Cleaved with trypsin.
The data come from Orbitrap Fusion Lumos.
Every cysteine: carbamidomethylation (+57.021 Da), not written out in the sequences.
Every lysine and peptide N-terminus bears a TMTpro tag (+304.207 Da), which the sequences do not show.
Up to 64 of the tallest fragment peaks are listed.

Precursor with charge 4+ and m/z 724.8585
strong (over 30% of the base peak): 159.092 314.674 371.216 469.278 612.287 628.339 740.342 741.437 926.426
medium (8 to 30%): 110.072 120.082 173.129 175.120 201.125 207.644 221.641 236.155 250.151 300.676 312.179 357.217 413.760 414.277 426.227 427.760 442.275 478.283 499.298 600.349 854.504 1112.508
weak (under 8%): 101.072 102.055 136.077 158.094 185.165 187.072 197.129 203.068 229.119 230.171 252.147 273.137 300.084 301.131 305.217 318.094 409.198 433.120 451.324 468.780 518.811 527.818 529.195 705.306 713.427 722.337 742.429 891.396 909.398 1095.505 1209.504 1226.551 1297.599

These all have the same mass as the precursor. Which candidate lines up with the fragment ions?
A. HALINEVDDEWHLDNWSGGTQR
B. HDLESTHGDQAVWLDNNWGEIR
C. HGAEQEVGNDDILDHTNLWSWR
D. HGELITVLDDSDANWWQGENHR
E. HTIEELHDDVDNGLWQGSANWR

Choose D, HGELITVLDDSDANWWQGENHR.

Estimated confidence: confident
Peak identities: imm(Q) = 101.072, imm(E) = 102.055, imm(H) = 110.072, y1-NH3 = 158.094, imm(W) = 159.092, internal TV-CO = 173.129, y1 = 175.120, internal GE = 187.072, internal TV = 201.125, internal DS = 203.068, b1++ = 221.641, internal LD = 229.119, b2++ = 250.151, internal NW-CO = 273.137, internal DDS-H2O = 300.084, internal NW = 301.131, tag ion = 305.217, y2 = 312.179, b3++ = 314.674, internal DDS = 318.094, b4++ = 371.216, y3-NH3 = 409.198, a1 = 414.277, y3 = 426.227, b5++ = 427.760, internal DDSD = 433.120, b1 = 442.275, b6-H2O++ = 469.278, b6++ = 478.283, b2 = 499.298, b7-H2O++ = 518.811, b7++ = 527.818, a3 = 600.349, y5 = 612.287, b3 = 628.339, y6-H2O = 722.337, y6 = 740.342, b5 = 854.504, y7-NH3 = 909.398, y7 = 926.426, y8 = 1112.508, y9 = 1226.551, y10 = 1297.599